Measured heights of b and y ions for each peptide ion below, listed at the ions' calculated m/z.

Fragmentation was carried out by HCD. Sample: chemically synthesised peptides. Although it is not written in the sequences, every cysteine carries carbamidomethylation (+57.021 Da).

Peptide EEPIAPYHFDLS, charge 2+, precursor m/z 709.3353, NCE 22
106.0499|1 y(1);
110.0706|1 imm(H);
219.1339|3 y(2);
259.0925|9 b(2);
334.1609|1 y(3);
356.1452|2 b(3);
439.7058|1 y(7)^2;
469.2243|3 b(8)^2;
469.2293|3 b(4);
475.2243|1 y(8)^2;
481.2293|1 y(4);
531.7664|1 y(9)^2;
540.2664|7 b(5);
542.7585|1 b(9)^2;
580.2928|100 y(10)^2;
600.2720|1 b(10)^2;
618.2882|1 y(5);
637.3192|1 b(6);
644.8140|1 y(11)^2;
656.8140|4 b(11)^2;
781.3515|1 y(6);
800.3825|1 b(7);
878.4043|27 y(7);
937.4414|1 b(8);
949.4414|16 y(8);
1062.5255|2 y(9);
1084.5098|1 b(9);
1159.5782|12 y(10);
1199.5367|1 b(10);
1312.6208|1 b(11)

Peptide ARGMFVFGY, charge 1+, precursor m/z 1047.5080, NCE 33
182.0812|13 y(1);
228.1455|100 b(2);
239.1026|16 y(2);
285.1670|32 b(3);
386.1711|64 y(3);
416.2075|35 b(4);
485.2395|17 y(4);
563.2759|61 b(5);
632.3079|11 y(5);
662.3443|66 b(6);
809.4127|53 b(7);
866.4341|78 b(8);
976.4709|23 y(8)

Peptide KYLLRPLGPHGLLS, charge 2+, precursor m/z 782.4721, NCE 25
110.0706|1 imm(H);
219.1339|2 y(2);
292.1656|2 b(2);
389.2395|1 y(4);
405.2496|2 b(3);
471.3002|1 b(8)^2;
518.3337|3 b(4);
519.8266|1 b(9)^2;
526.2984|2 y(5);
588.3560|19 b(10)^2;
616.8668|29 b(11)^2;
623.3511|3 y(6);
636.8929|4 y(12)^2;
673.4088|81 b(12)^2;
674.4348|12 b(5);
680.3726|5 y(7);
718.4246|12 y(13)^2;
729.9508|100 b(13)^2;
771.4875|1 b(6);
884.5717|6 b(7);
890.5094|10 y(9);
941.5931|6 b(8);
1038.6459|1 b(9);
1046.6106|4 y(10);
1159.6946|3 y(11);
1175.7048|3 b(10);
1232.7262|1 b(11);
1272.7787|5 y(12);
1435.8420|1 y(13)

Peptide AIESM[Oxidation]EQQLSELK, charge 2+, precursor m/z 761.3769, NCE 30
147.1128|37 y(1);
185.1284|100 b(2);
260.1969|43 y(2);
314.1711|23 b(3);
389.2395|19 y(3);
401.2031|6 b(4);
476.2715|84 y(4);
548.2385|2 b(5);
561.2790|10 y(9)^2;
589.3555|45 y(5);
604.7950|16 y(10)^2;
669.3163|6 y(11)^2;
677.2811|3 b(6);
717.4141|35 y(6);
805.3397|5 b(7);
845.4727|34 y(7);
933.3982|8 b(8);
974.5153|51 y(8);
1046.4823|6 b(9);
1121.5507|17 y(9);
1208.5828|60 y(10);
1337.6254|41 y(11)

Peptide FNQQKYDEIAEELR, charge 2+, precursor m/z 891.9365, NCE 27
175.1190|16 y(1);
262.1186|17 b(2);
288.2030|25 y(2);
390.1772|25 b(3);
417.2456|14 y(3);
518.2358|24 b(4);
546.2882|8 y(4);
617.3253|31 y(5);
633.3223|6 y(10)^2;
646.3307|9 b(5);
697.3515|7 y(11)^2;
730.4094|17 y(6);
761.3808|23 y(12)^2;
809.3940|17 b(6);
818.4023|31 y(13)^2;
859.4520|29 y(7);
924.4210|13 b(7);
974.4789|44 y(8);
1053.4636|6 b(8);
1137.5422|100 y(9);
1166.5476|9 b(9);
1237.5848|3 b(10);
1265.6372|46 y(10);
1366.6273|5 b(11);
1393.6958|22 y(11);
1495.6699|7 b(12);
1521.7544|4 y(12);
1608.7540|4 b(13)

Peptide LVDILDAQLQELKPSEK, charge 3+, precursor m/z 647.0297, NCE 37
147.1128|9 y(1);
213.1598|38 b(2);
276.1554|7 y(2);
328.1867|61 b(3);
363.1874|11 y(3);
441.2708|5 b(4);
460.2402|100 y(4);
479.7638|1 y(8)^2;
536.3058|4 y(9)^2;
588.3351|26 y(5);
600.3351|2 y(10)^2;
635.8537|7 y(11)^2;
693.3672|7 y(12)^2;
701.4192|12 y(6);
749.9092|7 y(13)^2;
806.4512|1 y(14)^2;
830.4618|16 y(7);
832.4669|1 b(15)^2;
863.9647|2 y(15)^2;
958.5204|17 y(8);
1071.6045|18 y(9);
1199.6631|5 y(10);
1270.7002|6 y(11);
1385.7271|8 y(12);
1498.8112|2 y(13)